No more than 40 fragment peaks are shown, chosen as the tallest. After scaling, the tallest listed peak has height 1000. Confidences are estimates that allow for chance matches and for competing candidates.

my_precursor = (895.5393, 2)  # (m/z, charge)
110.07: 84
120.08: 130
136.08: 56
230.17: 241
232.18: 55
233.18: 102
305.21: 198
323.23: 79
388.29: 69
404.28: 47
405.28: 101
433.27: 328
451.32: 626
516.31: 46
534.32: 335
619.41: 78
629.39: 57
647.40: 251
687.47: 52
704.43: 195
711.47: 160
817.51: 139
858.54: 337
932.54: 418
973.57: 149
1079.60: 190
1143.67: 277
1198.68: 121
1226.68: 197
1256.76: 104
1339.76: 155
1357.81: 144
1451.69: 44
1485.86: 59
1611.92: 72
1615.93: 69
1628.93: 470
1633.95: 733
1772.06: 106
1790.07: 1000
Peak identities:
1790.07	p+
451.32	y1+
932.54	b6+
858.54	y4+
534.32	b2+
433.27	b1+
1143.67	y7+
647.40	b3+
305.21	whole tag
1226.68	b8+
704.43	b4+
1079.60	b7+
711.47	y3+
1339.76	b9+
973.57	y5+
1357.81	y9+
817.51	b5+
120.08	Imm-F
1198.68	a8+
1256.76	y8+
405.28	a1+
619.41	a3+
629.39	b3-H2O+
516.31	b2-H2O+
Suggested sequence: (tmtpro)-QTIGLDFFLK(tmtpro) - high
Modified residues: a TMTpro tag on the N-terminus and a TMTpro tag on K10
Calculated mass: 1789.0635 Da
Mass error: +0.3 ppm
Bond coverage: 9 of 9
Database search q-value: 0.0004
Observed mass: 1789.064 Da
Order taken from the database: none

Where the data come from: Sample: Python bivittatus. The study asks how post-prandial cardiac hypertrophy in Burmese pythons regresses during fasting after a meal. Python ventricular tissue from several feeding timepoints (2 pythons per timepoint, 2 preparations per ventricle) was profiled by TMT-based proteomics alongside transcriptomics, and FoxO1 function was tested in cultured cardiomyocytes treated with post-fed python plasma. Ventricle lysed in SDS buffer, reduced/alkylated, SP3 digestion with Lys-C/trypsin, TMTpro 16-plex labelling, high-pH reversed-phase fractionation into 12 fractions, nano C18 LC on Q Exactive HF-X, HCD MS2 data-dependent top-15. Conditions of this sample: material: heart ventricle tissue; mixed: pooled feeding timepoints (TMT multiplex). Enzymatic digestion was performed using trypsin. Which instrument? Q Exactive HF-X. Multiply charged fragments may be listed at their singly charged m/z, since the data were charge-deconvoluted.